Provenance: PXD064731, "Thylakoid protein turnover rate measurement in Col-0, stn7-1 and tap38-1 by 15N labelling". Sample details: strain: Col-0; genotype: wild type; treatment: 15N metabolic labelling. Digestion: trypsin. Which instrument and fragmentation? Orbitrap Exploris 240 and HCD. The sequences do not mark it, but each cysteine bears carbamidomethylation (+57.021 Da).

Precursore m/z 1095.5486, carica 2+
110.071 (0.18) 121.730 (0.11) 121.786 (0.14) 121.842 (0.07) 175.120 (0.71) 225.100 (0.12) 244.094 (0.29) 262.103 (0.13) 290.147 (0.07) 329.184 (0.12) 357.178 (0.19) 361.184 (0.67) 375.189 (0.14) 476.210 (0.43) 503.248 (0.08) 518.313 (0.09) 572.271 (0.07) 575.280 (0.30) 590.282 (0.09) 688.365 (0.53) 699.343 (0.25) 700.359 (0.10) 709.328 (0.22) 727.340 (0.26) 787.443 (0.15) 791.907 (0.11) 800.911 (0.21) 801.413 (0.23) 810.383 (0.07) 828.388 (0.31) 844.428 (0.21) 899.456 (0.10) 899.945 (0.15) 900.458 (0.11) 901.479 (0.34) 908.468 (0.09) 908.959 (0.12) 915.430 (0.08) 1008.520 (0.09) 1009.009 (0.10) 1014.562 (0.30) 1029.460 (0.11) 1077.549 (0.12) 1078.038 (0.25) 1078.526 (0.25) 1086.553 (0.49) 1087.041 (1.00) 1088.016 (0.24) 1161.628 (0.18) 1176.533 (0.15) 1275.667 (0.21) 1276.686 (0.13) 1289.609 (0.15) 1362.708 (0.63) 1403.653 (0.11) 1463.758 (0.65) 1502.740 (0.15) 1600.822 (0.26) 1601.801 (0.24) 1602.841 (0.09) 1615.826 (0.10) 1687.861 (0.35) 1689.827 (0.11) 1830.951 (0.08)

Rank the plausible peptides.
- SSSLQSHTSNFLNVLVDAN[Deamidated]R (confidence 0.99)

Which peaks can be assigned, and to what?
1087.041 -> p-NH3^2 | 175.120 -> y1 | 361.184 -> y3 | 1463.758 -> y13 | 1362.708 -> y12 | 688.365 -> y6 | 1086.553 -> p-H2O^2 | 476.210 -> y4 | 1687.861 -> y15 | 901.479 -> y8 | 828.388 -> b8 | 575.280 -> y5 | 1014.562 -> y9 | 244.094 -> b3-H2O | 1600.822 -> y14 | 727.340 -> b7 | 699.343 -> a7 | 801.413 -> y14^2 M+1 | 709.328 -> b7-H2O | 800.911 -> y14^2 | 1275.667 -> y11 | 844.428 -> y15^2 | 357.178 -> b4-H2O | 1161.628 -> y10 | 110.071 -> immonium H | 787.443 -> y7 | 1176.533 -> b11 | 1502.740 -> b14 | 1289.609 -> b12 | 899.945 -> y16-NH3^2 | 375.189 -> b4 | 262.103 -> b3 | 225.100 -> int SH | 329.184 -> int SLQ | 1029.460 -> b10 | 791.907 -> y14-H2O^2 | 1403.653 -> b13 | 899.456 -> y16-H2O^2 | 1615.826 -> b15 | 1008.520 -> y18^2 | 590.282 -> b6 | 503.248 -> b5 | 915.430 -> b9 | 810.383 -> b8-H2O | 572.271 -> b6-H2O | 290.147 -> y2

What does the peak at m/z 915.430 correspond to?
At m/z 915.430 the ion is b9, which denotes the first 9 residues (SSSLQSHTS), charge 1+.